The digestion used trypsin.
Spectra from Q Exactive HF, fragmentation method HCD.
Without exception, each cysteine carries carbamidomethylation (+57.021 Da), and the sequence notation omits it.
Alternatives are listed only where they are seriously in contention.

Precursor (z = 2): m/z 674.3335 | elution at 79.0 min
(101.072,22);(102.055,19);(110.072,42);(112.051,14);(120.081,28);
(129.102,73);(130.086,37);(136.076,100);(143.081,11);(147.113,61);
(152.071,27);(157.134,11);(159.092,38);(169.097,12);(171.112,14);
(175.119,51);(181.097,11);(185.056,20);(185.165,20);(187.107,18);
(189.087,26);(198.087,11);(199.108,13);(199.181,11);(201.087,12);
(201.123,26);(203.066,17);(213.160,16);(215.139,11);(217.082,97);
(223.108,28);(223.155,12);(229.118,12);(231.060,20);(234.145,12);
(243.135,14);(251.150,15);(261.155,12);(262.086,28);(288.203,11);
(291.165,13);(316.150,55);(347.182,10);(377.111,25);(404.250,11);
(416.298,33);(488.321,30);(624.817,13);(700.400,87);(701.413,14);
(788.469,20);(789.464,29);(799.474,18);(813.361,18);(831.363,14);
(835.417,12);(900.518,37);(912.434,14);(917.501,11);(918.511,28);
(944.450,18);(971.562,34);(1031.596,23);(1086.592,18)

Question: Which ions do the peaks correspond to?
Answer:
y6: 700.400
y1: 175.119
y8: 900.518
y9: 971.562
y4: 488.321
b2: 262.086
b3: 377.111
y7: 799.474
y10: 1086.592
b2-CH4SO: 198.087

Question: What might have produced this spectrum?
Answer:
- M(+15.99)NDATVPDVITR (secure, 98%)

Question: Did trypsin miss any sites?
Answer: Zero missed sites.

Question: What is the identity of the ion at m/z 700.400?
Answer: At m/z 700.400: y6, corresponding to the last 6 residues (PDVITR), charge 1+.